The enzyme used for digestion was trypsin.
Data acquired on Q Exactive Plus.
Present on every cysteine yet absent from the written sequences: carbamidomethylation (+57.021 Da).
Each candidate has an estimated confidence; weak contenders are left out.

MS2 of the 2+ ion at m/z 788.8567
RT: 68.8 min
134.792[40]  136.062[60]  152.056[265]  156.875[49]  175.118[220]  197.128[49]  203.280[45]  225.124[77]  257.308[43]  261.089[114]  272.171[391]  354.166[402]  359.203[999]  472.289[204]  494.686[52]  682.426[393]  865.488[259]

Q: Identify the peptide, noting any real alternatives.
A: (pyro)-QLEMENS(ph)PLLSPR
Probability: 0.99
Runners-up: nothing close

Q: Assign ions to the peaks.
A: 175.118 = y1 +R, 272.171 = y2 +P, 359.203 = y3 +S, 472.289 = y4 +L, 682.426 = y6 +PL, 225.124 = b2 +(pyro)-QL, 354.166 = b3 +E, 865.488 = y8-H3PO4, 197.128 = a2, 261.089 = int(EM)